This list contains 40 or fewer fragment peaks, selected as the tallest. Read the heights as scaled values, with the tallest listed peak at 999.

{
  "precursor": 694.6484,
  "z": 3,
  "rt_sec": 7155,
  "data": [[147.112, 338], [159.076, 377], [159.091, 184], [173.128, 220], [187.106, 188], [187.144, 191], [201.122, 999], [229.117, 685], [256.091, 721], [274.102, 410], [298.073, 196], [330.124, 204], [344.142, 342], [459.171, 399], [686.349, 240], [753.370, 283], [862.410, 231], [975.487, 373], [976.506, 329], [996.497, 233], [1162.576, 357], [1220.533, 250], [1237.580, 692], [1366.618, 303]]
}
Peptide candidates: {"ASDLDDVEFDLTNHEYAK": 0.90}
Mods: none
Intensity explained: 70%
Precursor neutral mass: 2080.923 Da
Residues whose order the peaks leave open: A1-S2, L4-V7, F9-D10, T12-A17
Marked peaks:
y2-NH3+ 201.122
b3-H2O+ 256.091
y10+ 1237.580
internal DL 229.117
b3+ 274.102
internal DLDD 459.171
b2+ 159.076
y8+ 975.487
internal DLD 344.142
y1+ 147.112
y11+ 1366.618
b11+ 1220.533
y7+ 862.410

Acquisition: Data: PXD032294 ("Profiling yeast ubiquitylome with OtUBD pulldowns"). Species of origin: Saccharomyces cerevisiae. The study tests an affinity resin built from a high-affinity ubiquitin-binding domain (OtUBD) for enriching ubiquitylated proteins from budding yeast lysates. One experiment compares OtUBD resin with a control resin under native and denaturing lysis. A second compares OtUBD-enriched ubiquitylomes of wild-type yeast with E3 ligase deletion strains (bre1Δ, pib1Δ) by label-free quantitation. Conditions of this sample: material: whole cell lysate, affinity pulldown eluate; medium: YPD; time: mid-exponential phase. Digestion enzyme: trypsin. The peptides were measured on Q Exactive.